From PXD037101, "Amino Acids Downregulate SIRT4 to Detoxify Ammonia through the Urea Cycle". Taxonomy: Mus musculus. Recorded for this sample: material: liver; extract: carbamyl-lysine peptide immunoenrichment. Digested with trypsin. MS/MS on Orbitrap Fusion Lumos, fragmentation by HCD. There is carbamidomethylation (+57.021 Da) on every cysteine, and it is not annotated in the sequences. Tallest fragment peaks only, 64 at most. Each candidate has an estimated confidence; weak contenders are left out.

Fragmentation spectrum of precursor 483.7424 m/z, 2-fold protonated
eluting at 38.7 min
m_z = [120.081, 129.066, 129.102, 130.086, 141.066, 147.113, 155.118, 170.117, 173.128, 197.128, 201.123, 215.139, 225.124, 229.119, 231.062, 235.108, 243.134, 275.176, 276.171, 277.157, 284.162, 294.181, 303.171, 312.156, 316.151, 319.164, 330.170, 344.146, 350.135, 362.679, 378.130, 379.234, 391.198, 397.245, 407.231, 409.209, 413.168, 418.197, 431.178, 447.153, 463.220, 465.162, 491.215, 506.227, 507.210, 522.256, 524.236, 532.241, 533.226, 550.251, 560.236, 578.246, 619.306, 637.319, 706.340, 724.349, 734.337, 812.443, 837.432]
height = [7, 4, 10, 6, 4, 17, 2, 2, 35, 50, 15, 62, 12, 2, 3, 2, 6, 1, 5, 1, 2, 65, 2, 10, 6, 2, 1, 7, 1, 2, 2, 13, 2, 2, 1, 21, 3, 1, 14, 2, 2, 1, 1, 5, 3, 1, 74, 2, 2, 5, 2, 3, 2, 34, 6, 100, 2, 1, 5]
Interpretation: ELSLDDFK
How sure: high
Mods: none
Chemical formula: C43H67N9O16
Mass error: -0.3 ppm
Share of listed intensity explained: 83%
Bonds covered: 7 of 7
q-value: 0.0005
Residues the ladder does not order: none
Ions assigned:
- y1, 147.11
- y2, 294.18
- y3, 409.21
- y4, 524.24
- y5, 637.32
- y5++, 319.16
- y6, 724.35
- y6++, 362.68
- y7, 837.43
- b2, 243.13
- b3, 330.17
- y1-H2O, 129.10
- y1-NH3, 130.09
- y2-H2O, 276.17
- y2-NH3, 277.16
- y3-H2O, 391.20
- y4-H2O, 506.23
- y4-NH3, 507.21
- y5-H2O, 619.31
- y6-H2O, 706.34
- b2-H2O, 225.12
- b3-H2O, 312.16
- a2, 215.14
- internal LS-CO, 173.13
- internal LS, 201.12
- internal LD, 229.12
- internal DD, 231.06
- internal SLD, 316.15
- internal LDD, 344.15
- internal DDF, 378.13
- internal SLDD, 431.18
- internal LDDF, 491.22
- F immonium, 120.08